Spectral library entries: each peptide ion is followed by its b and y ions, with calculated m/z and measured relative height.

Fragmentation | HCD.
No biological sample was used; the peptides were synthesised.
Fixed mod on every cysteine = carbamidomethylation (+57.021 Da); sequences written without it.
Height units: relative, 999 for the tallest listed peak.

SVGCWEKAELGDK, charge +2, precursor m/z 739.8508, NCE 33
BEGIN PEAKS
147.113  310 (y1)
187.108  390 (b2)
244.129  190 (b3)
262.140  230 (y2)
319.161  450 (y3)
432.245  460 (y4)
538.275  150 (y9^2)
561.288  160 (y5)
609.285  60 (b11^2)
618.290  599 (y10^2)
632.325  480 (y6)
646.801  999 (y11^2)
696.335  110 (y12^2)
760.420  460 (y7)
889.463  460 (y8)
918.414  100 (b8)
1047.456  210 (b9)
1075.542  460 (y9)
1160.541  70 (b10)
1217.562  50 (b11)
1235.573  90 (y10)
1292.594  420 (y11)
1332.589  60 (b12)
END PEAKS

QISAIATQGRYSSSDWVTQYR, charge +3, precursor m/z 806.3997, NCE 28
BEGIN PEAKS
175.119  32 (y1)
242.150  161 (b2)
400.219  48 (b4)
567.289  129 (y4)
666.357  64 (y5)
774.365  81 (y12^2)
802.876  113 (y13^2)
852.436  129 (y6)
866.906  113 (y14^2)
917.429  322 (y15^2)
952.948  870 (y16^2)
967.463  32 (y7)
1009.490  338 (y17^2)
1045.009  177 (y18^2)
1054.495  48 (y8)
1088.525  999 (y19^2)
1141.527  32 (y9)
1145.067  48 (y20^2)
END PEAKS

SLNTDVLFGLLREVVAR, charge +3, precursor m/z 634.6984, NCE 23
BEGIN PEAKS
201.123  230 (b2)
315.166  40 (b3)
416.214  30 (b4)
506.817  40 (y9^2)
531.241  20 (b5)
580.351  80 (y10^2)
630.309  20 (b6)
636.893  170 (y11^2)
686.427  140 (y12^2)
743.941  250 (y13^2)
794.464  300 (y14^2)
851.486  999 (y15^2)
END PEAKS

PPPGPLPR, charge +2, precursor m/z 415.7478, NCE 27
BEGIN PEAKS
195.113  70 (b2)
241.658  20 (y4^2)
318.695  260 (y6^2)
367.221  999 (y7^2)
482.309  40 (y4)
539.330  70 (y5)
636.383  470 (y6)
733.436  120 (y7)
END PEAKS

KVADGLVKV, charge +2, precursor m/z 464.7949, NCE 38
BEGIN PEAKS
118.086  80 (y1)
228.171  400 (b2)
246.181  999 (y2)
299.208  80 (b3)
345.250  200 (y3)
414.235  120 (b4)
471.256  80 (b5)
515.355  160 (y5)
584.340  360 (b6)
630.382  160 (y6)
683.409  200 (b7)
701.419  360 (y7)
800.488  80 (y8)
END PEAKS

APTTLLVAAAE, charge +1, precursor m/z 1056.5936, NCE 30
BEGIN PEAKS
169.097  70 (b2)
371.193  240 (b4)
484.277  709 (b5)
597.361  999 (b6)
696.429  739 (b7)
767.466  500 (b8)
838.503  250 (b9)
END PEAKS

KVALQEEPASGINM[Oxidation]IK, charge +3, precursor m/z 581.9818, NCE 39
BEGIN PEAKS
147.113  308 (y1)
228.171  99 (b2)
260.197  220 (y2)
270.679  99 (b5^2)
299.208  296 (b3)
317.683  33 (y5^2)
335.200  55 (b6^2)
399.721  22 (b7^2)
407.232  242 (y3)
412.292  516 (b4)
448.248  22 (b8^2)
473.755  165 (y9^2)
521.275  823 (y4)
540.350  362 (b5)
634.359  231 (y5)
669.393  714 (b6)
691.381  549 (y6)
778.413  999 (y7)
798.436  966 (b7)
849.450  373 (y8)
946.503  340 (y9)
966.525  66 (b9)
1110.579  33 (b11)
END PEAKS

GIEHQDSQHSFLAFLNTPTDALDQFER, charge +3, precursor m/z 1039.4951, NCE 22
BEGIN PEAKS
175.119  26 (y1)
304.162  13 (y2)
451.230  26 (y3)
560.244  38 (b10^2)
565.273  26 (b5)
579.289  64 (y4)
596.286  102 (y10^2)
633.779  64 (b11^2)
646.810  51 (y11^2)
680.300  26 (b6)
690.321  192 (b12^2)
694.315  64 (y5)
703.831  26 (y12^2)
725.839  423 (b13^2)
760.373  38 (y13^2)
799.373  487 (b14^2)
807.400  38 (y6)
833.907  64 (y14^2)
855.915  666 (b15^2)
869.426  26 (y15^2)
878.437  77 (y7)
912.937  410 (b16^2)
963.461  999 (b17^2)
993.464  26 (y8)
1011.987  13 (b18^2)
1032.449  26 (b9)
1062.511  38 (b19^2)
1094.511  38 (y9)
1111.547  13 (y19^2)
1120.024  64 (b20^2)
1155.543  51 (b21^2)
1191.564  704 (y10)
1212.085  64 (b22^2)
1219.093  26 (y21^2)
1266.550  13 (b11)
1269.598  38 (b23^2)
1276.606  13 (y22^2)
1292.612  192 (y11)
1333.628  38 (b24^2)
1379.634  26 (b12)
1406.655  269 (y12)
1450.671  51 (b13)
1519.739  102 (y13)
1666.807  64 (y14)
1710.823  26 (b15)
1737.844  26 (y15)
END PEAKS

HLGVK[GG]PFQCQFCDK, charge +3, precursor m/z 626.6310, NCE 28
BEGIN PEAKS
147.113  170 (y1)
251.150  999 (b2)
262.140  170 (y2)
308.172  120 (b3)
325.193  290 (b5^2)
373.719  140 (b6^2)
407.240  460 (b4)
422.170  350 (y3)
429.168  70 (y6^2)
447.253  430 (b7^2)
493.197  50 (y7^2)
511.283  330 (b8^2)
566.731  20 (y8^2)
569.239  410 (y4)
591.298  80 (b9^2)
615.258  460 (y9^2)
649.378  759 (b5)
655.327  50 (b10^2)
697.297  270 (y5)
728.861  70 (b11^2)
736.326  280 (y10^2)
785.861  40 (y11^2)
808.877  30 (b12^2)
814.371  210 (y12^2)
857.328  989 (y6)
870.913  90 (y13^2)
893.499  120 (b7)
985.387  440 (y7)
1021.558  60 (b8)
1132.455  180 (y8)
1229.508  729 (y9)
END PEAKS

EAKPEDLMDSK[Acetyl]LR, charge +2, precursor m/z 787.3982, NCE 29
BEGIN PEAKS
175.119  40 (y1)
329.182  40 (b3)
545.341  140 (y4)
623.311  210 (y10^2)
660.367  50 (y5)
670.304  20 (b6)
687.358  250 (y11^2)
722.877  50 (y12^2)
791.408  120 (y6)
904.492  110 (y7)
1019.519  100 (y8)
1148.562  70 (y9)
1245.614  999 (y10)
END PEAKS

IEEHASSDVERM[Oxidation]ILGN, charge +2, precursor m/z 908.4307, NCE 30
BEGIN PEAKS
133.061  210 (y1)
190.082  80 (y2)
243.134  390 (b2)
303.166  190 (y3)
509.235  789 (b4)
580.273  999 (b5)
627.291  160 (b11^2)
667.305  350 (b6)
700.809  639 (b12^2)
719.387  120 (y6)
722.846  599 (y13^2)
754.337  150 (b7)
757.351  939 (b13^2)
787.367  300 (y14^2)
813.893  649 (b14^2)
842.404  370 (b15^2)
848.429  190 (y7)
869.364  310 (b8)
947.498  150 (y8)
968.432  150 (b9)
1062.525  100 (y9)
1097.475  150 (b10)
1149.557  270 (y10)
1236.589  669 (y11)
1253.576  100 (b11)
1307.626  410 (y12)
END PEAKS

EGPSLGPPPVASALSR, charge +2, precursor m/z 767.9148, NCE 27
BEGIN PEAKS
187.071  10 (b2)
262.151  20 (y2)
284.124  10 (b3)
371.156  40 (b4)
375.235  10 (y3)
446.272  10 (y4)
449.261  20 (y9^2)
484.240  150 (b5)
497.788  340 (y10^2)
526.298  50 (y11^2)
533.304  40 (y5)
541.262  120 (b6)
582.840  20 (y12^2)
604.341  50 (y6)
674.883  190 (y14^2)
703.394  30 (y15^2)
800.462  50 (y8)
897.515  130 (y9)
994.568  659 (y10)
1051.589  999 (y11)
1164.674  70 (y12)
1251.706  20 (y13)
END PEAKS